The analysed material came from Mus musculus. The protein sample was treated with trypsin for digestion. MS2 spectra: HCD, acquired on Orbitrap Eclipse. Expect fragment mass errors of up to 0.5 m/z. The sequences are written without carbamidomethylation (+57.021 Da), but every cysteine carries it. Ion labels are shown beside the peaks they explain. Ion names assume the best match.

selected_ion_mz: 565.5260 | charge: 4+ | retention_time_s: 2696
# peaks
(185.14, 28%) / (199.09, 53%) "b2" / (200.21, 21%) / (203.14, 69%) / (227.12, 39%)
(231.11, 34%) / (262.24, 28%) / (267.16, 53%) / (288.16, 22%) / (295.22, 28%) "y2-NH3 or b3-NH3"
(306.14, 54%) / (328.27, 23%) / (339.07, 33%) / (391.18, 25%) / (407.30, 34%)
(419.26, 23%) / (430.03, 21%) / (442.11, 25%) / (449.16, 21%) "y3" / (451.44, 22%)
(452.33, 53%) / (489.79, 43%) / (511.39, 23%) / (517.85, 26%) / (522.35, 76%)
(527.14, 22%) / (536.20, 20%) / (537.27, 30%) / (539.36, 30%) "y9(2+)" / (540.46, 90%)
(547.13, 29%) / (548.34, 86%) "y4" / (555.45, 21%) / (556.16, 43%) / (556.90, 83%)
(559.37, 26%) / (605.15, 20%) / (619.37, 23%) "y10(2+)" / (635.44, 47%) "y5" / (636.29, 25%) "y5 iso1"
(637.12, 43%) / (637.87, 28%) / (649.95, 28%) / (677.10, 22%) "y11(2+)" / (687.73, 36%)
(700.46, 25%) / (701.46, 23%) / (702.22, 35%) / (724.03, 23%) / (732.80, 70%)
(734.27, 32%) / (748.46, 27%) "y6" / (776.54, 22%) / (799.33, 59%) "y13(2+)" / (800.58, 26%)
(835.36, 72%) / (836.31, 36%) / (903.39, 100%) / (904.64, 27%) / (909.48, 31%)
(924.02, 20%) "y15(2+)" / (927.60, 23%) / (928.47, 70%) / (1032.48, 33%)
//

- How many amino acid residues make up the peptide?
  19 amino acid residues.

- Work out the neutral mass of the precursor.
  2258.075 Da, from (m/z − 1.00728) × 4.

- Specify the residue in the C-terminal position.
  R, that is, arginine.

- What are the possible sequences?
  TPLTHLDEDCVTELSVHHR, firm, 99%